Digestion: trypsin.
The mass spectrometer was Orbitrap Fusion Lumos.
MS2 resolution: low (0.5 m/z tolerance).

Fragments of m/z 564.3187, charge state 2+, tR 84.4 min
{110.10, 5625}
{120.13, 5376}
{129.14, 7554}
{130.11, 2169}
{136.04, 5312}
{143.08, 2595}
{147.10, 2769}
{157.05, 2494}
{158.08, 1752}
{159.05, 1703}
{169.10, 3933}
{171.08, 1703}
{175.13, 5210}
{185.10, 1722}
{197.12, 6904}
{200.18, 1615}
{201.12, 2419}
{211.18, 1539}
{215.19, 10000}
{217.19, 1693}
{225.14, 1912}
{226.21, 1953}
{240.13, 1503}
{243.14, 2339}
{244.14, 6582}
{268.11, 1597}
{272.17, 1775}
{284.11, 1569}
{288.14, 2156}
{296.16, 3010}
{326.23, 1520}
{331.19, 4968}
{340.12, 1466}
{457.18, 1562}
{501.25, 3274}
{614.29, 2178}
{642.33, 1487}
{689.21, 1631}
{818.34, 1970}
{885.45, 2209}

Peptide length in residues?
11 amino acid residues.

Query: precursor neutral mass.
Evaluating 2 × (m/z − 1.00728) gives 1126.623 Da.

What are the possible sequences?
EIAAELGLSPK - almost certain

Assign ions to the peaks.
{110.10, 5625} ?
{120.13, 5376} ?
{129.14, 7554} y1-H2O
{130.11, 2169} ?
{136.04, 5312} ?
{143.08, 2595} ?
{147.10, 2769} y1
{157.05, 2494} ?
{158.08, 1752} ?
{159.05, 1703} ?
{169.10, 3933} ?
{171.08, 1703} ?
{175.13, 5210} ?
{185.10, 1722} ?
{197.12, 6904} ?
{200.18, 1615} ?
{201.12, 2419} ?
{211.18, 1539} ?
{215.19, 10000} a2
{217.19, 1693} ?
{225.14, 1912} b2-H2O
{226.21, 1953} y2-H2O
{240.13, 1503} ?
{243.14, 2339} b2
{244.14, 6582} y2
{268.11, 1597} ?
{272.17, 1775} ?
{284.11, 1569} ?
{288.14, 2156} ?
{296.16, 3010} b3-H2O
{326.23, 1520} ?
{331.19, 4968} y3
{340.12, 1466} ?
{457.18, 1562} ?
{501.25, 3274} y5
{614.29, 2178} y6
{642.33, 1487} ?
{689.21, 1631} ?
{818.34, 1970} ?
{885.45, 2209} y9

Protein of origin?
Transcriptional regulatory protein UhpA (uhpA, P0AGA8), residues 157 to 167.